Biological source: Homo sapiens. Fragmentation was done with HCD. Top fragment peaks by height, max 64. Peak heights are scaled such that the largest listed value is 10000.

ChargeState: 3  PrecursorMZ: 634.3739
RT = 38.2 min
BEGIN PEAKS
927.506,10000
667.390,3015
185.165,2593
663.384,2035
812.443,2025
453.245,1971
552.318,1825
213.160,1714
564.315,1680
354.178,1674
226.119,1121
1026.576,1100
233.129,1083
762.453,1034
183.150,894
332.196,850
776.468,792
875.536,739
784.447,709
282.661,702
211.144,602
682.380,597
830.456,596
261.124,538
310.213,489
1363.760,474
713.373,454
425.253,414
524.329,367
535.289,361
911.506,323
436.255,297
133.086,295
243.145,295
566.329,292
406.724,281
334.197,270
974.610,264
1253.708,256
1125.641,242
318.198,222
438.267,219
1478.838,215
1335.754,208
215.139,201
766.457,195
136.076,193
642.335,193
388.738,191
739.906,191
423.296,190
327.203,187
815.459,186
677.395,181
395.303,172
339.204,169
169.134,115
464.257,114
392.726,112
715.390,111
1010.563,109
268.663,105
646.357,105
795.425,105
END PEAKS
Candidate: VLPIPQQVVPYPQRAVP
Reliability: confident
Modified residues: none; Elemental formula: C90H145N23O22; Monoisotopic mass: 1900.0935 Da; Intensity explained: 78%; Backbone bonds with an ion: 10 of 16; Organism: Homo sapiens; Measured neutral mass: 1900.100 Da
Peak labels: 215.14: y2; 667.39: y6; 334.20: y6++; 830.46: y7; 927.51: y8; 464.26: y8++; 1026.58: y9; 1125.64: y10; 1253.71: y11; 739.91: y13++; 213.16: b2; 310.21: b3; 423.30: b4; 776.47: b7; 875.54: b8; 974.61: b9; 425.25: y4-NH3; 185.17: a2; 395.30: a4; 183.15: int LP-CO; 211.14: int LP; 226.12: int PQ; 233.13: int PY-CO; 261.12: int PY; 327.20: int QVV; 339.20: int IPQ; 354.18: int PQQ; 436.26: int PIPQ; 453.25: int PQQV; 552.32: int PQQVV; 564.32: int PIPQQ; 642.34: int PYPQR; 663.38: int PIPQQV; 713.37: int PYPQRA; 136.08: immonium Y